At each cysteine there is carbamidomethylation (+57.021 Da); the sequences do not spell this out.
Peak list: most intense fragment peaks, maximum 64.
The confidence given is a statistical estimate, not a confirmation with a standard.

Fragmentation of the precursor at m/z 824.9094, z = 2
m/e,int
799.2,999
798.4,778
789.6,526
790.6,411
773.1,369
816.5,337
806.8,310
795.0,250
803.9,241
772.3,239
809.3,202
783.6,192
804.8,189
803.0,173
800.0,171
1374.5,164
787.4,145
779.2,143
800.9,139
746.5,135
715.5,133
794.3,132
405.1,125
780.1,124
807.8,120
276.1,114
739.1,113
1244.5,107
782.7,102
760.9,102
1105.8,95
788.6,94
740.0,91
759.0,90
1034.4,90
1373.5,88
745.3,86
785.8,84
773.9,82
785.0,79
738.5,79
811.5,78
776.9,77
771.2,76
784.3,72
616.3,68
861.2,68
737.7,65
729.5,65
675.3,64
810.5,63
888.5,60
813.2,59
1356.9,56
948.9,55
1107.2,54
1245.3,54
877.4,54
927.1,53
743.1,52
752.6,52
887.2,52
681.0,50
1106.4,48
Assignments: 276.1 y2 | 405.1 y3 | 789.6 y6 | 1374.5 y11 | 745.3 b6 | 1244.5 b10 | 1373.5 b11 | 771.2 y6-H2O | 772.3 y6-NH3 | 1034.4 y8-NH3 | 1245.3 b10 iso1
Plausible peptides:
1) CNPLLFDLRDETR	confident
Modifications: only the fixed ones; Calculated mass: 1647.8039 Da; Backbone bonds with an ion: 5 of 12; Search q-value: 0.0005; Observed mass: 1647.804 Da; Order not fixed by the main ion series: C1-N2, P3-F6, L8-D10, T12-R13

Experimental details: Enzyme: trypsin. Acquired with CID fragmentation. MS2 resolution: low (0.5 m/z tolerance).